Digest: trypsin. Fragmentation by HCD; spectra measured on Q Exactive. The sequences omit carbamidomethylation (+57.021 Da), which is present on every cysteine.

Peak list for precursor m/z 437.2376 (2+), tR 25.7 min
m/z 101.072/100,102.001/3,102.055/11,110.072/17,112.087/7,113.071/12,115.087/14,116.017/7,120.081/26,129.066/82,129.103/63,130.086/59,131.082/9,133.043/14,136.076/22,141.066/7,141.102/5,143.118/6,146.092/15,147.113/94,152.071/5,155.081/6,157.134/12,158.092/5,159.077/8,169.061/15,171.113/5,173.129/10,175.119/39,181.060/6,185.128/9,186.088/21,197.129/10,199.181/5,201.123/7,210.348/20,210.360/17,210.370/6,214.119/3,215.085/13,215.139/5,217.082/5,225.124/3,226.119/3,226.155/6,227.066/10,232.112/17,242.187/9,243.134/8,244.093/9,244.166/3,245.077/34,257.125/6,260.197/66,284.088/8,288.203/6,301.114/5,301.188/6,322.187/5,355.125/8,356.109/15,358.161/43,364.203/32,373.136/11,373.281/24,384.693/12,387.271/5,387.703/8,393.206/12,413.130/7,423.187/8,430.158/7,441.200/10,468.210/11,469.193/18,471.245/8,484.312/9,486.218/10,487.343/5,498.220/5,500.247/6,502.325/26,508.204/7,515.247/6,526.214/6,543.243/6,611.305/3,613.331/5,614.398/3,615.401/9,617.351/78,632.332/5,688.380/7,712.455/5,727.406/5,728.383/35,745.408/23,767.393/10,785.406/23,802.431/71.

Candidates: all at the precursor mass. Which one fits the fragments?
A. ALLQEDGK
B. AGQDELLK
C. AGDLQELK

B

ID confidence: high, 99%
Explained peaks: 101.072 -> a2, 102.055 -> immonium E, 129.066 -> b2, 129.103 -> y1-H2O, 130.086 -> y1-NH3, 147.113 -> y1, 158.092 -> int. GQ-CO, 186.088 -> int. GQ, 215.139 -> int. EL-CO, 217.082 -> int. DE-CO, 225.124 -> int. EL-H2O, 227.066 -> int. DE-H2O, 242.187 -> y2-H2O, 243.134 -> int. EL, 244.093 -> int. QD, 245.077 -> int. DE, 257.125 -> b3, 260.197 -> y2, 301.114 -> int. GQD, 355.125 -> b4-NH3, 358.161 -> int. DEL, 364.203 -> y6-H2O++, 373.136 -> int. QDE, 373.281 -> y3, 393.206 -> y7-NH3++, 430.158 -> int. GQDE, 471.245 -> int. DELL, 484.312 -> y4-H2O, 486.218 -> int. QDEL, 502.325 -> y4, 617.351 -> y5, 727.406 -> y6-H2O, 728.383 -> y6-NH3, 745.408 -> y6, 785.406 -> y7-NH3, 802.431 -> y7